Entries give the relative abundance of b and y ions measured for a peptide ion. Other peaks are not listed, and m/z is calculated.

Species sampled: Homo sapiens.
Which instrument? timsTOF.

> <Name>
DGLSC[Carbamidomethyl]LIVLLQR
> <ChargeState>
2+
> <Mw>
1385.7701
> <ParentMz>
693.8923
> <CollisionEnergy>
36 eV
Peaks
286.1397 [100] [b3]
303.1775 [40] [y2]
373.1718 [32] [b4]
416.2616 [39] [y3]
529.3456 [90] [y4]
533.2025 [42] [b5]
628.4141 [82] [y5]
646.2865 [31] [b6]
741.4981 [100] [y6]
759.3705 [33] [b7]
854.5822 [24] [y7]
858.4390 [16] [b8]
971.5230 [19] [b9]
1014.6129 [63] [y8]
1084.6071 [39] [b10]
1101.6449 [100] [y9]
$$$$

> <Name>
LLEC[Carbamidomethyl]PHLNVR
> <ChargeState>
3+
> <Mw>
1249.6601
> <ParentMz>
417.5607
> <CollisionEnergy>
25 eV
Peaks
368.2166 [100] [y6(2+)]
448.2320 [79] [y7(2+)]
501.3144 [25] [y4]
569.2953 [66] [y9(2+)]
638.3733 [43] [y5]
735.4260 [40] [y6]
750.3604 [43] [b6]
895.4567 [25] [y7]
$$$$

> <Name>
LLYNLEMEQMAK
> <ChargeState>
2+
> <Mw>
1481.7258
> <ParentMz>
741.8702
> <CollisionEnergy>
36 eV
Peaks
218.1499 [55] [y2]
227.1754 [32] [b2]
349.1904 [42] [y3]
390.2387 [55] [b3]
477.2490 [57] [y4]
504.2816 [41] [b4]
606.2916 [52] [y5]
617.3657 [47] [b5]
737.3320 [58] [y6]
746.4083 [34] [b6]
866.3746 [100] [y7]
877.4488 [20] [b7]
979.4587 [32] [y8]
1093.5016 [86] [y9]
1134.5499 [24] [b9]
1256.5649 [64] [y10]
1265.5905 [21] [b10]
1336.6276 [28] [b11]
$$$$

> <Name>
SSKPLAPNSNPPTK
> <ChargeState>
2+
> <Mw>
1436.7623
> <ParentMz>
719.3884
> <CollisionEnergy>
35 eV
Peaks
303.1663 [58] [b3]
442.2660 [27] [y4]
513.3031 [45] [b5]
556.3090 [73] [y5]
584.3402 [32] [b6]
643.3409 [47] [y6]
854.4366 [100] [y8]
925.4738 [53] [y9]
996.5109 [30] [b10]
1038.5579 [57] [y10]
1135.6106 [44] [y11]
$$$$

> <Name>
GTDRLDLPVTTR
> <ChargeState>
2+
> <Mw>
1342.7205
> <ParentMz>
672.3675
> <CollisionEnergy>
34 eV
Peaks
276.1666 [34] [y2]
377.2143 [52] [y3]
430.2045 [18] [b4]
476.2827 [32] [y4]
543.2885 [26] [b5]
573.3355 [22] [y5]
658.3155 [100] [b6]
686.4196 [85] [y6]
771.3995 [47] [b7]
801.4465 [51] [y7]
914.5306 [36] [y8]
967.5208 [29] [b9]
1169.6161 [20] [b11]
$$$$

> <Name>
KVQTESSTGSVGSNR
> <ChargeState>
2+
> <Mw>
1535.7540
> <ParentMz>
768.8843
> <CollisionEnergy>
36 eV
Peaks
356.2292 [60] [b3]
433.2154 [53] [y4]
457.2769 [33] [b4]
532.2838 [59] [y5]
586.3195 [74] [b5]
673.3515 [48] [b6]
676.3373 [90] [y7]
760.3835 [100] [b7]
861.4312 [37] [b8]
864.4170 [82] [y9]
1104.5531 [48] [b11]
1181.5393 [35] [y12]
1309.5979 [43] [y13]
$$$$

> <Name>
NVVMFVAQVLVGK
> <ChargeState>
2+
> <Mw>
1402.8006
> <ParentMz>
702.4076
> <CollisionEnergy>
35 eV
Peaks
214.1186 [57] [b2]
303.2027 [47] [y3]
313.1870 [90] [b3]
416.2867 [47] [y4]
444.2275 [28] [b4]
515.3552 [50] [y5]
591.2960 [50] [b5]
643.4138 [35] [y6]
690.3643 [100] [b6]
714.4509 [57] [y7]
761.4014 [58] [b7]
813.5193 [86] [y8]
889.4600 [49] [b8]
960.5877 [85] [y9]
988.5284 [29] [b9]
1091.6282 [47] [y10]
1101.6125 [15] [b10]
1190.6965 [28] [y11]
$$$$

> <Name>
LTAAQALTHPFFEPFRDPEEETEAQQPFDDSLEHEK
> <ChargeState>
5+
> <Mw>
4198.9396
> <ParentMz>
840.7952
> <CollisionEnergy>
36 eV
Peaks
215.1390 [52] [b2]
286.1761 [33] [b3]
357.2133 [46] [b4]
413.2143 [39] [y3]
454.2534 [72] [b9(2+)]
485.2718 [87] [b5]
486.7171 [40] [y8(2+)]
542.2569 [35] [y4]
556.3090 [60] [b6]
560.2513 [31] [y9(2+)]
608.7776 [100] [y10(2+)]
655.3409 [42] [y5]
672.8069 [61] [y11(2+)]
714.3695 [38] [b13(2+)]
736.8362 [31] [y12(2+)]
742.3730 [31] [y6]
772.3548 [76] [y13(2+)]
836.4301 [30] [b15(2+)]
857.4000 [37] [y7]
907.4996 [20] [b9]
914.4807 [44] [b16(2+)]
951.9213 [41] [y16(2+)]
972.4269 [27] [y8]
1119.4952 [37] [y9]
1129.4902 [57] [y19(2+)]
1149.5631 [42] [b20(2+)]
1187.0037 [45] [y20(2+)]
1216.5481 [77] [y10]
1264.6083 [20] [b22(2+)]
1298.6892 [35] [b12]
1329.1295 [90] [b23(2+)]
1364.6481 [37] [b24(2+)]
1387.1149 [32] [y23(2+)]
1428.6774 [36] [b25(2+)]
1543.7023 [15] [y13]
$$$$

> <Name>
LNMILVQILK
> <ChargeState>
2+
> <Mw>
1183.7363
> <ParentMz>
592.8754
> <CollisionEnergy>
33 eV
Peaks
228.1343 [14] [b2]
260.1969 [15] [y2]
359.1747 [15] [b3]
373.2809 [12] [y3]
472.2588 [11] [b4]
501.3395 [9] [y4]
585.3429 [7] [b5]
600.4079 [46] [y5]
684.4113 [7] [b6]
713.4920 [100] [y6]
812.4698 [14] [b7]
826.5760 [40] [y7]
925.5540 [2] [b8]
957.6165 [17] [y8]
1071.6594 [7] [y9]
$$$$

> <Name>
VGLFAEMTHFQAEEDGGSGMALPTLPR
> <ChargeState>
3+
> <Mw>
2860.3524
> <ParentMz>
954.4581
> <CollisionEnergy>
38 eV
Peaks
272.1717 [22] [y2]
385.2558 [22] [y3]
417.2496 [15] [b4]
478.2733 [22] [y9(2+)]
486.3035 [12] [y4]
488.2867 [7] [b5]
550.3000 [29] [y11(2+)]
583.3562 [100] [y5]
617.3293 [13] [b6]
631.3054 [11] [b11(2+)]
666.8239 [12] [b12(2+)]
696.4403 [41] [y6]
731.3452 [24] [b13(2+)]
748.3698 [14] [b7]
765.3669 [13] [y15(2+)]
767.4774 [46] [y7]
849.4175 [16] [b8]
853.3799 [19] [b15(2+)]
881.8907 [12] [b16(2+)]
898.5179 [56] [y8]
910.4014 [20] [b17(2+)]
953.9174 [20] [b18(2+)]
955.5394 [11] [y9]
982.4282 [12] [b19(2+)]
1042.5714 [7] [y10]
1047.9484 [15] [b20(2+)]
1083.4669 [17] [b21(2+)]
1099.5929 [5] [y11]
1123.0225 [9] [y21(2+)]
1133.5448 [13] [b10]
1140.0090 [41] [b22(2+)]
1156.6143 [6] [y12]
1187.5437 [14] [y22(2+)]
1188.5354 [44] [b23(2+)]
1223.0623 [27] [y23(2+)]
1261.6034 [6] [b11]
1271.6412 [7] [y13]
1295.6013 [19] [b25(2+)]
1296.5966 [14] [y24(2+)]
1332.6405 [19] [b12]
1353.1385 [10] [y25(2+)]
1381.6493 [8] [y26(2+)]
1400.6838 [8] [y14]
1461.6831 [10] [b13]
$$$$